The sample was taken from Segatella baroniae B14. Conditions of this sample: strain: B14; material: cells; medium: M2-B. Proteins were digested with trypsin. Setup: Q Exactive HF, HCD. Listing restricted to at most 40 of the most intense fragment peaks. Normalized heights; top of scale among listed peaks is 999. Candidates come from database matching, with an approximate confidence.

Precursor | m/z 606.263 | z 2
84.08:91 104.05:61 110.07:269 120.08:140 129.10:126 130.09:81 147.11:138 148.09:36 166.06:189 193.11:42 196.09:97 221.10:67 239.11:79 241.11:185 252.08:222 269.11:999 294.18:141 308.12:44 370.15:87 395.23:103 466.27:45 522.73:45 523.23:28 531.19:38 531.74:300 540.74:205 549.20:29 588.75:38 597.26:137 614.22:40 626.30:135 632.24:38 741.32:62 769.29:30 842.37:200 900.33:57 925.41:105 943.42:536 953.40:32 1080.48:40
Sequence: MHTTDC[+57.0215]ATFK
Probability correct: 0.99
Mods: carbamidomethylation on C6
Intensity explained: 82%
Backbone bonds with an ion: 9 of 9
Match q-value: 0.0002
Protein match: Putative L-asparaginase (PBR_1713, D8DV97)
Position in protein: 186-195
Precursor neutral mass: 1210.511 Da
Fragment ions:
ion	m/z
y1+	147.11
y2+	294.18
y3+	395.23
y4+	466.27
y5+	626.30
y6+	741.32
y7+	842.37
y8+	943.42
y9+	1080.48
y9++	540.74
b2+	269.11
b3+	370.15
y1-H2O+	129.10
y1-NH3+	130.09
y8-H2O+	925.41
y9-H2O++	531.74
b8-H2O+	900.33
a2+	241.11
precursor-H2O++	597.26
internal-HT-H2O	221.10
internal-HT	239.11
imm. K-NH3	84.08
imm. M	104.05
imm. H	110.07
imm. F	120.08